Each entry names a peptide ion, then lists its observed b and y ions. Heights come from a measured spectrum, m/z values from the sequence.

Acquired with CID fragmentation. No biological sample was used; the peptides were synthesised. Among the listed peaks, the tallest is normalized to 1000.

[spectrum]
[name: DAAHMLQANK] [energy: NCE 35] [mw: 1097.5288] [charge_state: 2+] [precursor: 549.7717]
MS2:
187.071:70 b2
258.108:40 b3
261.156:100 y2
263.608:10 b5++
332.193:180 y3
384.179:20 b7++
395.167:300 b4
419.697:20 b8++
421.221:1000 y7++
456.740:590 y8++
460.251:160 y4
476.719:60 b9++
492.258:600 y9++
526.208:320 b5
573.336:400 y5
639.292:290 b6
704.376:830 y6
767.350:330 b7
838.388:330 b8
841.435:360 y7
912.472:90 y8
952.431:200 b9

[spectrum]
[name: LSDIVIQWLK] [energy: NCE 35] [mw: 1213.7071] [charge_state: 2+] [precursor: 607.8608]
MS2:
201.123:90 b2
260.197:50 y2
316.150:280 b3
429.234:280 b4
446.276:350 y3
507.803:30 y8++
528.303:510 b5
551.319:20 y9++
574.335:490 y4
641.387:250 b6
687.419:950 y5
769.445:200 b7
786.487:1000 y6
899.571:140 y7
955.525:90 b8
1014.598:350 y8
1068.609:240 b9
1101.630:70 y9

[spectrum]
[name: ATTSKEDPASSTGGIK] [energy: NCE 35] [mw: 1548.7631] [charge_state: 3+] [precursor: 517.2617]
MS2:
173.092:60 b2
317.218:20 y3
325.179:50 y7++
367.172:40 b7++
374.240:40 y4
409.224:200 y9++
415.698:120 b8++
451.217:470 b9++
466.738:30 y10++
475.287:120 y5
489.267:10 b5
494.733:180 b10++
538.249:30 b11++
562.320:130 y6
588.773:10 b12++
618.309:30 b6
638.823:90 y13++
649.352:520 y7
689.346:1000 y14++
702.336:80 b15++
720.389:30 y8
733.336:140 b7
739.870:30 y15++
817.441:60 y9
901.426:40 b9

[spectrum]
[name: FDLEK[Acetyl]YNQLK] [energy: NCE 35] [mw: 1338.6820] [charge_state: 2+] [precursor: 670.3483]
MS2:
260.197:120 y2
263.103:120 b2
338.171:20 b5++
376.187:150 b3
388.255:100 y3
418.237:30 y6++
476.724:70 b7++
482.759:70 y7++
502.298:550 y4
505.229:250 b4
539.301:1000 y8++
540.753:40 b8++
597.295:60 b9++
665.362:340 y5
675.335:40 b5
835.467:880 y6
838.398:280 b6
952.441:100 b7
964.510:510 y7
1077.594:190 y8
1080.500:150 b8
1192.621:50 y9
1193.584:330 b9

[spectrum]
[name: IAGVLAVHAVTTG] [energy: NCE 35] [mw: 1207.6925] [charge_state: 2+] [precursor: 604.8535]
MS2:
177.087:20 y2
185.128:20 b2
242.150:40 b3
278.135:240 y3
341.218:90 b4
377.203:10 y4
416.756:30 b9++
434.748:20 y9++
448.240:20 y5
454.302:60 b5
466.290:60 b10++
512.793:50 y11++
516.814:280 b11++
525.340:80 b6
548.311:70 y12++
567.338:230 b12++
585.299:70 y6
624.408:50 b7
684.367:90 y7
755.405:120 y8
761.467:30 b8
832.504:50 b9
868.489:230 y9
931.572:1000 b10
1024.579:60 y11
1032.620:220 b11

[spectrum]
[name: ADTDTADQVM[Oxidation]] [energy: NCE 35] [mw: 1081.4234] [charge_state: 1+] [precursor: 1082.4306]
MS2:
393.180:30 y3
403.146:10 b4
504.194:20 b5
508.207:80 y4
575.231:30 b6
579.244:40 y5
680.292:40 y6
690.258:60 b7
795.319:20 y7
818.316:300 b8
896.367:30 y8
917.385:1000 b9

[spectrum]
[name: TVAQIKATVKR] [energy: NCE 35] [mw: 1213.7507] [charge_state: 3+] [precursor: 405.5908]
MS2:
175.119:10 y1
201.123:100 b2
287.687:10 y5++
400.219:100 b4
472.306:30 y8++
507.825:1000 y9++
557.359:30 y10++
574.367:10 y5

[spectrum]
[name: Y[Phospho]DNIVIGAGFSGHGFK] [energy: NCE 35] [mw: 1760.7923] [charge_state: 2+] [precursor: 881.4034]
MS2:
351.203:30 y3
359.064:50 b2
418.706:20 y8++
454.225:10 y9++
473.107:70 b3
482.735:10 y10++
488.262:30 y4
539.277:30 y11++
545.283:40 y5
586.191:360 b4
588.812:40 y12++
632.315:80 y6
645.354:40 y13++
685.259:290 b5
702.375:190 y14++
706.306:20 b13++
734.816:30 b14++
759.889:40 y15++
779.383:70 y7
798.343:180 b6
808.351:40 b15++
836.405:340 y8
855.365:100 b7
907.442:120 y9
926.402:70 b8
964.464:1000 y10
983.423:20 b9
1077.548:760 y11
1130.492:40 b10
1176.616:440 y12
1217.524:20 b11
1274.545:20 b12
1289.700:30 y13
1411.604:50 b13
1468.626:10 b14
1518.770:20 y15
1615.694:40 b15